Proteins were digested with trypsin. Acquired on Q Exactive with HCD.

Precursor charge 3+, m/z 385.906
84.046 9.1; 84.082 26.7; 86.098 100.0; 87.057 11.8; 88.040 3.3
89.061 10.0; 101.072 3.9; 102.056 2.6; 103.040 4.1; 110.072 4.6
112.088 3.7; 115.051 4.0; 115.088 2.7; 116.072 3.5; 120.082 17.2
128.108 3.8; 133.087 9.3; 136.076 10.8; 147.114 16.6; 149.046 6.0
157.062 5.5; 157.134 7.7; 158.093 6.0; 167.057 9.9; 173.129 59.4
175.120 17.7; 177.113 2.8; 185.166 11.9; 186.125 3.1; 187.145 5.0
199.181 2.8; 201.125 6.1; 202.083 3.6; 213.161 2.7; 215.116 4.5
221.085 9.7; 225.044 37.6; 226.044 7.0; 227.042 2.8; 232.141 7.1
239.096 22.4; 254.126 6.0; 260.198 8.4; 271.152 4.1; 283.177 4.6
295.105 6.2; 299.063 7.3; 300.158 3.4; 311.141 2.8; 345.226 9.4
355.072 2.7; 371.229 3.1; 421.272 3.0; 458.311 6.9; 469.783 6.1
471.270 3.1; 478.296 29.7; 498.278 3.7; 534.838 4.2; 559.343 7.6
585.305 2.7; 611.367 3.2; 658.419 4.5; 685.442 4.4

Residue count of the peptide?
It contains 10 residues.

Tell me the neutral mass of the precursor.
1154.696 Da [(m/z − 1.00728) × 3].

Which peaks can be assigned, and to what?
84.046 immonium Q-NH3; 86.098 immonium L/I; 87.057 immonium N; 101.072 immonium Q; 112.088 immonium R-NH3; 158.093 y(1)-NH3; 173.129 a(2); 175.120 y(1); 201.125 b(2); 215.116 y(2)-NH3; 232.141 y(2); 271.152 internal-NR; 345.226 y(3); 421.272 y(7)++; 458.311 y(4); 469.783 y(8)-NH3++; 471.270 b(4); 478.296 y(8)++; 498.278 internal-NRVQ; 534.838 y(9)++; 685.442 y(6)

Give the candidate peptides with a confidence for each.
SLNRVQLLGR
Certainty: confident